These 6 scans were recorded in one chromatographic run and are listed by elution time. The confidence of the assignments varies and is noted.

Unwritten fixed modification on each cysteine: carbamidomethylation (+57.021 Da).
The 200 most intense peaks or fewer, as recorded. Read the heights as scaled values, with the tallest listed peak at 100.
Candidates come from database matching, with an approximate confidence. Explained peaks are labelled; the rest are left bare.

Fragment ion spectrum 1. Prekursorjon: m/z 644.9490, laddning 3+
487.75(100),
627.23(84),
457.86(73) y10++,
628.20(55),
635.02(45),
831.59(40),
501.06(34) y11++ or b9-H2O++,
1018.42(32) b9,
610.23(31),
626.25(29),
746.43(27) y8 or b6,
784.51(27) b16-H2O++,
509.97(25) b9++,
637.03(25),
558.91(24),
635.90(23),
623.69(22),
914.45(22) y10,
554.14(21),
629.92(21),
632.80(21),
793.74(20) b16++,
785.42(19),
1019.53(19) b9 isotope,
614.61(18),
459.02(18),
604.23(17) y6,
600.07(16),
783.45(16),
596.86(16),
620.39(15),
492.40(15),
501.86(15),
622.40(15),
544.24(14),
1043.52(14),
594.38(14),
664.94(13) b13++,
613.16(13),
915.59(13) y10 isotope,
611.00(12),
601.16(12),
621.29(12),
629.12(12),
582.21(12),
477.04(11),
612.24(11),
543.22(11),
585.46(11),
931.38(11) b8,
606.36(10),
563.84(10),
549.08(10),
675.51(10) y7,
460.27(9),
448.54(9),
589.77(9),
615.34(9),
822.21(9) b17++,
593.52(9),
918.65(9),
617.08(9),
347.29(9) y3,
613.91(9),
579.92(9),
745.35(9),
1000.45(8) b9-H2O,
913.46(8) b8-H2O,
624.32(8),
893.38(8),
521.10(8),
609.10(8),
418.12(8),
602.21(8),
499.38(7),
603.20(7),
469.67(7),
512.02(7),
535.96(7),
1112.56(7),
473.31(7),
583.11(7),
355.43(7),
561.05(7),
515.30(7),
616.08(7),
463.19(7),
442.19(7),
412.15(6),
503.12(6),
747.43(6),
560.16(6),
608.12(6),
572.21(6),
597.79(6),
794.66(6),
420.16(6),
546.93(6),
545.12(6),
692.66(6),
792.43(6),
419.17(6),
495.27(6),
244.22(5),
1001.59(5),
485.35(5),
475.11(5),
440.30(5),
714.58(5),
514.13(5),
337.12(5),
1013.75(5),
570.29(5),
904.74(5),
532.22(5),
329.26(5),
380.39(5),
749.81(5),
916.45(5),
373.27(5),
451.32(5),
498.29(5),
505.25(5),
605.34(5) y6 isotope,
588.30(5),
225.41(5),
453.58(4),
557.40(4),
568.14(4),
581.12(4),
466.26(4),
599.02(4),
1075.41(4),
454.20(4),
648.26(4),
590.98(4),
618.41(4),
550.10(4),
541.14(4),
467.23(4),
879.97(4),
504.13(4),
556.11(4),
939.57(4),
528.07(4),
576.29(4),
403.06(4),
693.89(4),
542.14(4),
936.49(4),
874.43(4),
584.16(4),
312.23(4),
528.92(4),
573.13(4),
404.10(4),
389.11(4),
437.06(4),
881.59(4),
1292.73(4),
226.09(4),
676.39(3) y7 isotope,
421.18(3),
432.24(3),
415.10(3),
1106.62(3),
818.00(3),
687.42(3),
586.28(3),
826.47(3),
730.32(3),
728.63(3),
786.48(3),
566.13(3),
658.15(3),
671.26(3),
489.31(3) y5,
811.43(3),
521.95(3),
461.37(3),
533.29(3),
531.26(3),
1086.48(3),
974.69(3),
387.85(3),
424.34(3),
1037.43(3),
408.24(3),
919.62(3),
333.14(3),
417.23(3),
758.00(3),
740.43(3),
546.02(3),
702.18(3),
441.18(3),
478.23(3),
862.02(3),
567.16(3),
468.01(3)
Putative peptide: ETRDEDNASPAAADAAGDR via the M+1 peak, probability 65%; else ETRDEDN(+0.98)ASPAAADAAGDR, probability 5%; else ETR(+0.98)DEDNASPAAADAAGDR, probability 5%
Measured neutral mass: 1931.825 Da (M+1 peak)

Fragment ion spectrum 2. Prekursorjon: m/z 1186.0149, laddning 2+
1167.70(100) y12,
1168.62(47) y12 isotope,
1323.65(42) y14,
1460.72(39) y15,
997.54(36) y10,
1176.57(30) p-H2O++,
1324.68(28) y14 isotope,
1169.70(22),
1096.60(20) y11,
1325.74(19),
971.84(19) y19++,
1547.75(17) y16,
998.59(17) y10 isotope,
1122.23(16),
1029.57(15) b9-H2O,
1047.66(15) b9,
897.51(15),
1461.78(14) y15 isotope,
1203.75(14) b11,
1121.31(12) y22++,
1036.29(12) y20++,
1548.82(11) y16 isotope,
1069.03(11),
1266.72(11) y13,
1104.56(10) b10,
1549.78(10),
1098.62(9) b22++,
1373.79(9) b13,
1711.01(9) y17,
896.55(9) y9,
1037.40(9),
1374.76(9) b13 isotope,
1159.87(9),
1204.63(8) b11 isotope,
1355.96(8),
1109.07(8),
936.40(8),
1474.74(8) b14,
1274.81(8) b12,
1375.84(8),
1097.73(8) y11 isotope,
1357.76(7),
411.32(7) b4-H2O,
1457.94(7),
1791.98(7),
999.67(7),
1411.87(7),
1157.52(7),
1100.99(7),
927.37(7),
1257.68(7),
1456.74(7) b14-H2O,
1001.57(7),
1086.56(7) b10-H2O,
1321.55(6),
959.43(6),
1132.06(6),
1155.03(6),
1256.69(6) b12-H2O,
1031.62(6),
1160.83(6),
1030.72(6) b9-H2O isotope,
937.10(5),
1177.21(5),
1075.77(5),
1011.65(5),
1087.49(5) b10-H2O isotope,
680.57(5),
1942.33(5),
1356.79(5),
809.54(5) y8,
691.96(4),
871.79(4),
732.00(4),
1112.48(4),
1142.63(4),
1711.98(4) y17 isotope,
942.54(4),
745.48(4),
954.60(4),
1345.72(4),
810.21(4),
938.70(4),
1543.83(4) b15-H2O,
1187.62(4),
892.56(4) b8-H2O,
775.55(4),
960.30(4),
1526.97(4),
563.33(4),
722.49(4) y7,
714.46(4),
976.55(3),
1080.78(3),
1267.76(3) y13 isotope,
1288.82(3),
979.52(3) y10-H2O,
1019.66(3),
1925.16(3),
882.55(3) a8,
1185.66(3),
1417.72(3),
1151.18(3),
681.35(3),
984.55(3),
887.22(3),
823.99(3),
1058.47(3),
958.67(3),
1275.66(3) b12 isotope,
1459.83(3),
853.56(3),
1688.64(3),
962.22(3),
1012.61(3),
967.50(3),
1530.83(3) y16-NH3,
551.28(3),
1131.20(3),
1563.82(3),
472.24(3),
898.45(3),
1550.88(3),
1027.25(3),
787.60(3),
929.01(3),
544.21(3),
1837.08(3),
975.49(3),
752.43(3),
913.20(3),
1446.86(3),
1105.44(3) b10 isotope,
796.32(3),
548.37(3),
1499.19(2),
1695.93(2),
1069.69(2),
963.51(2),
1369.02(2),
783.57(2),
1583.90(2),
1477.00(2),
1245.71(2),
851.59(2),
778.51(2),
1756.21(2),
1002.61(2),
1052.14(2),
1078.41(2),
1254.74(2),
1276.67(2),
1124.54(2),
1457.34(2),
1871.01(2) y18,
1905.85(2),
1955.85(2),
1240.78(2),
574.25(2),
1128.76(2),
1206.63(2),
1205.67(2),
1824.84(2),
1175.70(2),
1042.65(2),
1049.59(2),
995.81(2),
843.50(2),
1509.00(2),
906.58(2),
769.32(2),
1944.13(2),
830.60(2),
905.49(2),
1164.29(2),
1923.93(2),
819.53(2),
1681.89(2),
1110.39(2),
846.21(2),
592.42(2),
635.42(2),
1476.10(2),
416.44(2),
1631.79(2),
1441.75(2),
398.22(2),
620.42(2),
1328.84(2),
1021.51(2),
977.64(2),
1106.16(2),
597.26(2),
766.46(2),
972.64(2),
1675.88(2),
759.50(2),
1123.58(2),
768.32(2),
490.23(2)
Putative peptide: EGLEACYSHGVAVTSSCGGGESR via the M+1 peak, probability 99%
Calculated monoisotopic mass: 2369.0012 Da
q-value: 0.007
Species: Leishmania infantum
Measured neutral mass: 2370.015 Da (M+1 peak)

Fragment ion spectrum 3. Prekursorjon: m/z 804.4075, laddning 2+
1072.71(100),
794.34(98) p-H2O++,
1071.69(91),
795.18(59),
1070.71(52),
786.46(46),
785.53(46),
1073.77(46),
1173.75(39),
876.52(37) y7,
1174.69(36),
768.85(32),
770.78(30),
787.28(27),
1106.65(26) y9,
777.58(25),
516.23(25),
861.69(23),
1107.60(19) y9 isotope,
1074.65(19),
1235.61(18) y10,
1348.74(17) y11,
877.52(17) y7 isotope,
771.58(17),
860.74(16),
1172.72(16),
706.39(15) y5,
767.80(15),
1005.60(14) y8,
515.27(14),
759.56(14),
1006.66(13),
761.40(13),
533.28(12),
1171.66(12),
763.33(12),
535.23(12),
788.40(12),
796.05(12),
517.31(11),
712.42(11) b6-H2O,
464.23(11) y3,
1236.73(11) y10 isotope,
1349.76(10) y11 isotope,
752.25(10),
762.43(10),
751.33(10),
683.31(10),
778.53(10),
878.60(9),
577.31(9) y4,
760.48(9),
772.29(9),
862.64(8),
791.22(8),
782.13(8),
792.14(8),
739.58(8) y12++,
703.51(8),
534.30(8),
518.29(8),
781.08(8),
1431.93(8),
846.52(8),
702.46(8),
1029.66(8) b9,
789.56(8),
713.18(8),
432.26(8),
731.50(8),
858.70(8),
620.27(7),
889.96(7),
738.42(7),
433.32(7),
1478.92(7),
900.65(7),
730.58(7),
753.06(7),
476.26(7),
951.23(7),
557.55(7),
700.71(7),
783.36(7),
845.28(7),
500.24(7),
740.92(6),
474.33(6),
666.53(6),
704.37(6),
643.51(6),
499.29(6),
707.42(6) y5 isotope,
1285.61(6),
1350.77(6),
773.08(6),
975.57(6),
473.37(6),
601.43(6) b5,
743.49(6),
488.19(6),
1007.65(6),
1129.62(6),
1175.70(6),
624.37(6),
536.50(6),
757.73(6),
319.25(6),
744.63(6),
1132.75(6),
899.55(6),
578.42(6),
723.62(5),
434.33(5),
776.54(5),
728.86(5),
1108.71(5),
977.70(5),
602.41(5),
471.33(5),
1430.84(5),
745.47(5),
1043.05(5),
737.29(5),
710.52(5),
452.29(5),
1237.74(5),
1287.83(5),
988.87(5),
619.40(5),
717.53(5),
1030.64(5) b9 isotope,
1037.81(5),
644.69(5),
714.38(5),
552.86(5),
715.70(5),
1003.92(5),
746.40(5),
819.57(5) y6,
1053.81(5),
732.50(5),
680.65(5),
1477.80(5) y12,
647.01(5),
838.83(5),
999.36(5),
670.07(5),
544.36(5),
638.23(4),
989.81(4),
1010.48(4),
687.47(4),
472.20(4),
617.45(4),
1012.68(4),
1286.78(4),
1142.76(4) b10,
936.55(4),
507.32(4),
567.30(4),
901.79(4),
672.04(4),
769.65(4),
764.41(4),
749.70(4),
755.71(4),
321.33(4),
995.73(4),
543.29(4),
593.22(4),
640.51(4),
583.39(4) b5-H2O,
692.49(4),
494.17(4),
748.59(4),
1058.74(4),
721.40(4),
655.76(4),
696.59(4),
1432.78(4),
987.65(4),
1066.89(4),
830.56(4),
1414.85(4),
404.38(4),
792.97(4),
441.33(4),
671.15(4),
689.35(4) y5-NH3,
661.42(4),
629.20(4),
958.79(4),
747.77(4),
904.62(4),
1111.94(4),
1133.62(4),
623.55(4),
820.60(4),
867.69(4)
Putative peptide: KEIETEGLELCER via the M+2 peak, probability 90%
Calculated monoisotopic mass: 1604.7716 Da
Species: Leishmania infantum
Measured neutral mass: 1606.800 Da (M+2 peak)

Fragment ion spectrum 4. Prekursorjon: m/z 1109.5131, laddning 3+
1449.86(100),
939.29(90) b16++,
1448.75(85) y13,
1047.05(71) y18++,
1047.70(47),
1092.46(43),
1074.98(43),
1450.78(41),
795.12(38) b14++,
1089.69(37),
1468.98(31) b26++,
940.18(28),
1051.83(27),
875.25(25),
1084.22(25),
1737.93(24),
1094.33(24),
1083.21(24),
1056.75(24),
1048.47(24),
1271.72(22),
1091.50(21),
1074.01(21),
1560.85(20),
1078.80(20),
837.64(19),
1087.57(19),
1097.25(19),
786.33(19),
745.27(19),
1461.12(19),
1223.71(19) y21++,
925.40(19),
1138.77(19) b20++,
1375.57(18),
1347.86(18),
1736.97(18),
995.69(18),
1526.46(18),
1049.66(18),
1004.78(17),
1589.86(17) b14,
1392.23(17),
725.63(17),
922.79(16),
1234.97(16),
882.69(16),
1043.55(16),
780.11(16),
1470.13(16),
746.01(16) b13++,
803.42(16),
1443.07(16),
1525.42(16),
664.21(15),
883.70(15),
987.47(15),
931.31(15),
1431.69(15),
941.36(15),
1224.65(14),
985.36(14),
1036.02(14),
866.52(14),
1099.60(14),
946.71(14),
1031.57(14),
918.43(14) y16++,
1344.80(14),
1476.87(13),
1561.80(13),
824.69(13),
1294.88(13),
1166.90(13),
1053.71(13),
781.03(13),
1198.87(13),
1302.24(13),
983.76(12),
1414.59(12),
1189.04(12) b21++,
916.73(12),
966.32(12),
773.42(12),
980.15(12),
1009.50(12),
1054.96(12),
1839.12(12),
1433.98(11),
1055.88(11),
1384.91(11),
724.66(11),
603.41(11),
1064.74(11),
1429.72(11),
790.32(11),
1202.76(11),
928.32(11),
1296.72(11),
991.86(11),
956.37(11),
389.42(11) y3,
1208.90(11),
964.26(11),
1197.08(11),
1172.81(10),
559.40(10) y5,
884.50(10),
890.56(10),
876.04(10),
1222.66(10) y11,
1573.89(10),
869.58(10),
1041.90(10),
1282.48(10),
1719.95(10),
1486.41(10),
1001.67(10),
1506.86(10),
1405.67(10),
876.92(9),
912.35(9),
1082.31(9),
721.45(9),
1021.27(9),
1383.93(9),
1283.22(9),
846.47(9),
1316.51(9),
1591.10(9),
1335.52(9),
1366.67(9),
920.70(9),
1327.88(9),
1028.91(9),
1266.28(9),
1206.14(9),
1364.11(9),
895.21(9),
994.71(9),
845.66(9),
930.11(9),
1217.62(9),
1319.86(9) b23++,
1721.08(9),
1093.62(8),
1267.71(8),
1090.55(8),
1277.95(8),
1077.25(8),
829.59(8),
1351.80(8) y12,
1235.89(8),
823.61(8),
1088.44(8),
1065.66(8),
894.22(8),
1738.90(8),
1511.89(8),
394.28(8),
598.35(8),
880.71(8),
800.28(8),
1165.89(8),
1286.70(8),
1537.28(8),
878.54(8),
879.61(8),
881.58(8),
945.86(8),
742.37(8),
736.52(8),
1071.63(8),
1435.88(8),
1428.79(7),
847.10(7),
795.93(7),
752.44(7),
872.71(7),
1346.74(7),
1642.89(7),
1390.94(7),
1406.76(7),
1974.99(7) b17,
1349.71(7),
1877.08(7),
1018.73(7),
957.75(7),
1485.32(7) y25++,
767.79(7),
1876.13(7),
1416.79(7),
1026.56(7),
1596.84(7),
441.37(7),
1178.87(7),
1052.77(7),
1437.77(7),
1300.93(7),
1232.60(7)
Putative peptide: ADGLCIHLN(+0.98)HTQEVCQPEGDTNFEGLIEK via the M+1 peak, probability 55%; else ADGLCIHLNHTQ(+0.98)EVCQPEGDTNFEGLIEK via the M+1 peak, probability 5%
Measured neutral mass: 3325.517 Da (M+1 peak)

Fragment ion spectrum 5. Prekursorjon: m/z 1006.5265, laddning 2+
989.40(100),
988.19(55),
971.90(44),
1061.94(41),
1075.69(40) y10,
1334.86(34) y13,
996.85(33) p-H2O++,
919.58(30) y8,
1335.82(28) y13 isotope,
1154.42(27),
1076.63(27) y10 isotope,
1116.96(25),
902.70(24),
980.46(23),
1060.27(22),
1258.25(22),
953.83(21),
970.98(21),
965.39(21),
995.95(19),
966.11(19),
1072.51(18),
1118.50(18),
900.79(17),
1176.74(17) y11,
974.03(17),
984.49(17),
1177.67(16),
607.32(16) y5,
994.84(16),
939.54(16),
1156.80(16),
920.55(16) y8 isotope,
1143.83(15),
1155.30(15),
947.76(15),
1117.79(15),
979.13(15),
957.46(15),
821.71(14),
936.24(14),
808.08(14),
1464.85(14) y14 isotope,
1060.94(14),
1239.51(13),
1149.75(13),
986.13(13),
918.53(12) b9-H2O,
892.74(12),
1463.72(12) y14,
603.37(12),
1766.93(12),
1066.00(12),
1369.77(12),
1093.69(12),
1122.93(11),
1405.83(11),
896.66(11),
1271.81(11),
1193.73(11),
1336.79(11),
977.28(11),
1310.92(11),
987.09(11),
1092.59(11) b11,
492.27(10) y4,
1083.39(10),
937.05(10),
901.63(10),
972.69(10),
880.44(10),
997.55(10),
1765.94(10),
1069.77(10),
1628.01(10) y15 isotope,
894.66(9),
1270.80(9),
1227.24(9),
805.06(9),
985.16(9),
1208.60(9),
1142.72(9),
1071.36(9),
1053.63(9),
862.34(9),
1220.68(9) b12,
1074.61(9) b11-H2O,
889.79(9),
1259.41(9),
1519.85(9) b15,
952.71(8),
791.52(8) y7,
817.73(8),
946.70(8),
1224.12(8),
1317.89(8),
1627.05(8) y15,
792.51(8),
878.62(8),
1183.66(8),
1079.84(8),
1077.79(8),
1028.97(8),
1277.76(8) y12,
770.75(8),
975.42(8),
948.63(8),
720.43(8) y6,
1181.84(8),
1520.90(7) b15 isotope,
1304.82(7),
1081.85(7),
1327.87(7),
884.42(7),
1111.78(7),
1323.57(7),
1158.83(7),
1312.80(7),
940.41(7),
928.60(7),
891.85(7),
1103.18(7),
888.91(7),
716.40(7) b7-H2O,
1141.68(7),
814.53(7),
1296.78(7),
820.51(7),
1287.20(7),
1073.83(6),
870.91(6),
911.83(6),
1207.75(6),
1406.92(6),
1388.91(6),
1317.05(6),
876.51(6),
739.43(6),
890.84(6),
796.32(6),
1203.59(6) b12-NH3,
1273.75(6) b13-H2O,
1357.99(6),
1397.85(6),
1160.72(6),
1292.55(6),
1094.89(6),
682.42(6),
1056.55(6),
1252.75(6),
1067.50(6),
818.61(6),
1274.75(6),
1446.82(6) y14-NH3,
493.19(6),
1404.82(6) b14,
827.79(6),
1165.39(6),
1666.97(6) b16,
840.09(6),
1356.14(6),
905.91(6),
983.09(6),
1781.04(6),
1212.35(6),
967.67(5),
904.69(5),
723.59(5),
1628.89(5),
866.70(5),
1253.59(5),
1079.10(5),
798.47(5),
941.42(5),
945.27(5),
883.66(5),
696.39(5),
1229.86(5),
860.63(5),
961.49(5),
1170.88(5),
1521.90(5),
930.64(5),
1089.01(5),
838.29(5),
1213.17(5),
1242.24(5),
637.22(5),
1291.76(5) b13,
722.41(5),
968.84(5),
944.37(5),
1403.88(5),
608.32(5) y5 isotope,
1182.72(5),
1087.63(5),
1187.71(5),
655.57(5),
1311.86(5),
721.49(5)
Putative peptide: IGTIYEGTTGVQALDFIGR via the M+1 peak, probability 90%; else IGTIYEGTTGVQ(+0.98)ALDFIGR, probability 5%
Deamidation and a 13C precursor both add about 1 Da.
Calculated monoisotopic mass: 2010.0422 Da
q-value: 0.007
Species: Leishmania infantum
Measured neutral mass: 2011.038 Da (M+1 peak)

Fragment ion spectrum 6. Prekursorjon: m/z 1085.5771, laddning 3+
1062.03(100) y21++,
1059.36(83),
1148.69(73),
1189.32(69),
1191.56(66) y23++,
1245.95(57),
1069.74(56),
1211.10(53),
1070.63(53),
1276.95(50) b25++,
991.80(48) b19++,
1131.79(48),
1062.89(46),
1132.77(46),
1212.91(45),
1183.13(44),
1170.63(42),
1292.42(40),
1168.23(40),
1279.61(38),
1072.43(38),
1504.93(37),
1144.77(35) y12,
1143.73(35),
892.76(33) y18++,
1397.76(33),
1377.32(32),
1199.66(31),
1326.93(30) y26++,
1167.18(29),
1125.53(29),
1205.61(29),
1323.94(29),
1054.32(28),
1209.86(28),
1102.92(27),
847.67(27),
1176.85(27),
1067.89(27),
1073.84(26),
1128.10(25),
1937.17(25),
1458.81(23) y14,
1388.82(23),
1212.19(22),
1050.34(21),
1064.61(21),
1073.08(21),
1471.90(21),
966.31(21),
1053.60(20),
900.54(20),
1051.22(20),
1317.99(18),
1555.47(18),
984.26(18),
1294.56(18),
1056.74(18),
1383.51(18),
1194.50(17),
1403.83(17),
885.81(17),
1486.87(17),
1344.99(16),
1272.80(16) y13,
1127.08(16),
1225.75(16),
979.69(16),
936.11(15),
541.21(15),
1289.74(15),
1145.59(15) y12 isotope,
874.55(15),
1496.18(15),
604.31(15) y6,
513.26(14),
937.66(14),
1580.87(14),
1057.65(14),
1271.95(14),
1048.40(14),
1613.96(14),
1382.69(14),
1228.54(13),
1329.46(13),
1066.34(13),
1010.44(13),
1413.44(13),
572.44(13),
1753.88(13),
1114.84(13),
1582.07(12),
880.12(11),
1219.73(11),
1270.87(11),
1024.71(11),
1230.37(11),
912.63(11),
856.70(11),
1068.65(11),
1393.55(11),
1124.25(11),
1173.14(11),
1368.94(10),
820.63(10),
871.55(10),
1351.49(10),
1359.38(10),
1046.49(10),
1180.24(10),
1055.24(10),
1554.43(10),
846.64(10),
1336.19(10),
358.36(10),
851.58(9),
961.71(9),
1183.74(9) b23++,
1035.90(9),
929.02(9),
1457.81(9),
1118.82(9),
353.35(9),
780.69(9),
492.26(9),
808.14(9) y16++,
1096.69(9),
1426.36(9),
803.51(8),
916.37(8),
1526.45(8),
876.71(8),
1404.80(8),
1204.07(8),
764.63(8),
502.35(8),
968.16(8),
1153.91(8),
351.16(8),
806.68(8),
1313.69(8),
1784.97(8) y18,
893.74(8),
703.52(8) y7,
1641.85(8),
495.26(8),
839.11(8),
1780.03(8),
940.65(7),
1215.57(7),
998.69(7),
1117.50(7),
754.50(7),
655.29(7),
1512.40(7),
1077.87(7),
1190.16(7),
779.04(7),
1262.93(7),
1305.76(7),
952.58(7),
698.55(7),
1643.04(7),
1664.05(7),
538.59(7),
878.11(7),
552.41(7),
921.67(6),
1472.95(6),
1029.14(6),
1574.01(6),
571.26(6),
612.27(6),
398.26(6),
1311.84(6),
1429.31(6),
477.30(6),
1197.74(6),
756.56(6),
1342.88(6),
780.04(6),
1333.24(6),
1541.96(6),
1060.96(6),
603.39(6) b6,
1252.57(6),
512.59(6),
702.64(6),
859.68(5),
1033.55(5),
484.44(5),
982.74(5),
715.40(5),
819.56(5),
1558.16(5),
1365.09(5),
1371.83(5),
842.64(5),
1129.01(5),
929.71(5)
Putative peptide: AMVTLSNGVQMPQLGLGVWQSPAGEVTAN(+0.98)AVK, probability 20%; else AMVTLSNGVQMPQLGLGVWQSPAGEVTANAVK via the M+1 peak, probability 20%; else AMVTLSNGVQMPQLGLGVWQ(+0.98)SPAGEVTANAVK, probability 15%
Deamidation and a 13C precursor both add about 1 Da.
Measured neutral mass: 3253.709 Da

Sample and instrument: The sample is from Leishmania infantum. Affinity purification–mass spectrometry was used to define the interactomes of the Cullin-1-RING ligase components SKP1 and CUL1 in Leishmania infantum promastigotes. Lines expressing endogenously tagged 3xmyc-mCherry::SKP1 or 3xmyc-mCherry::CUL1 (three replicates each) were immunoprecipitated with anti-myc beads and compared to the untagged parental Cas9 T7 line (two replicates) as a negative control. Conditions of this sample: material: promastigote cells; genotype: 3xmyc-mCherry::CUL1 tagged; treatment: anti-myc pull-down, bait CUL1; extract: anti-myc immunoprecipitate, on-bead tryptic digest. Proteolytic enzyme: trypsin. Fragmentation was carried out by CID, with LTQ Orbitrap Velos as the instrument. Low-resolution MS/MS; allow 0.5 m/z on fragment masses.